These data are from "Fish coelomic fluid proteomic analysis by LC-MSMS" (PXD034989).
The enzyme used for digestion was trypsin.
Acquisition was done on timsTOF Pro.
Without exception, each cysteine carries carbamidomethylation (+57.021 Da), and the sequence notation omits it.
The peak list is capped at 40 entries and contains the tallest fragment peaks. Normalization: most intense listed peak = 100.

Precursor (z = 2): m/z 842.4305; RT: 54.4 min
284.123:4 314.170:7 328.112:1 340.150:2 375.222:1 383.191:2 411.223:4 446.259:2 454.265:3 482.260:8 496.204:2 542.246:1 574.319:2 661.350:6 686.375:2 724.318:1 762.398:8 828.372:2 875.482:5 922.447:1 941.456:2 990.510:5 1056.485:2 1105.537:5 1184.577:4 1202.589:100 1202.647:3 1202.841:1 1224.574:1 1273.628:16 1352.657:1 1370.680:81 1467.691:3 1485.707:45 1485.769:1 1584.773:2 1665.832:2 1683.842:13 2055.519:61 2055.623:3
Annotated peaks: 375.22 = y3 +LDK | 446.26 = y4 +A | 574.32 = y5 +Q | 661.35 = y6 +S | 762.40 = y7 +T | 875.48 = y8 +L | 990.51 = y9 +D | 1105.54 = y10 +D | 1202.59 = y11 +P | 1273.63 = y12 +A | 1370.68 = y13 +P | 1485.71 = y14 +D | 1584.77 = y15 +V | 314.17 = b3 +VVD | 411.22 = b4 +P | 482.26 = b5 +A | 922.45 = b9 | 1184.58 = y11-H2O | 1352.66 = y13-H2O | 1467.69 = y14-H2O | 454.27 = a5 | 1683.84 = precursor | 284.12 = int DPA | 328.11 = int PDD | 383.19 = int VDPA | 496.20 = int PAPDD | 542.25 = int PDDLT
Plausible peptides: {"VVDPAPDDLTSQALDK": 0.99}
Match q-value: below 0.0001 | Precursor neutral mass: 1682.846 Da | Order taken from the database: L14-K16